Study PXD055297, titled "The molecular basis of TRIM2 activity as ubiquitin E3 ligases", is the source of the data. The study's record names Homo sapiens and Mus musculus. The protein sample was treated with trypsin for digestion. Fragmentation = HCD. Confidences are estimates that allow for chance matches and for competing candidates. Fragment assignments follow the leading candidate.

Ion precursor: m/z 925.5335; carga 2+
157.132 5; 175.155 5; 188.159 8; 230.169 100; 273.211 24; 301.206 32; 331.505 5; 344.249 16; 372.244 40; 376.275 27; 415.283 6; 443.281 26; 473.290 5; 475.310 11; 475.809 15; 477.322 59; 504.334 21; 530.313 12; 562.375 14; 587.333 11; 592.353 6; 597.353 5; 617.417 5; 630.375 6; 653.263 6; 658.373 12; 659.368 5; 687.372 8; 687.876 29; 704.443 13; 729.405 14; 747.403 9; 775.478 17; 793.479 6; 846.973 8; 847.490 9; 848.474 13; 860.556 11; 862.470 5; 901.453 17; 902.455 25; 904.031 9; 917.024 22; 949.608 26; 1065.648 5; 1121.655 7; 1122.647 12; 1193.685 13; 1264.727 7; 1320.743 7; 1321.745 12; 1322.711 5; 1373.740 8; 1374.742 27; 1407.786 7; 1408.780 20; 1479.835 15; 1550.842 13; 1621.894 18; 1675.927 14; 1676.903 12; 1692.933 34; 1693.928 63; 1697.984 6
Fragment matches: 230.169 tag ion | 273.211 a1 | 301.206 b1 | 344.249 a2 | 372.244 b2 | 376.275 y1 | 415.283 a3 | 443.281 b3 | 477.322 y2 | 530.313 b4 | 587.333 b5 | 592.353 y3 | 630.375 a6 | 658.373 b6 | 687.372 b11^2+ | 729.405 b7 | 901.453 b9 | 917.024 precursor-NH3^2+ | 949.608 y4 | 1121.655 y6 | 1320.743 y9 | 1373.740 b11 | 1407.786 y10
Proposed peptide: [+229.1629]-AAASGAAGDK[+229.1629]DTK[+229.1629]
Estimated probability: 0.99
Competing matches: none close
Modifications: a TMT 6/10/11-plex tag on the N-terminus, a TMT 6/10/11-plex tag on K10 and a TMT 6/10/11-plex tag on K13; Elemental formula: C70[13C]12H139N18[15N]3O26; Monoisotopic mass: 1849.0514 Da; Precursor error: +0.6 ppm; Share of listed intensity explained: 48%; Cleavages seen: 11 of 12; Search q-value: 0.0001; Protein match: Cytoskeleton-associated protein 5 (Ckap5, A2AGT5); Location: 521-533; Neutral mass: 1849.052 Da; Order not fixed by the main ion series: G8-D9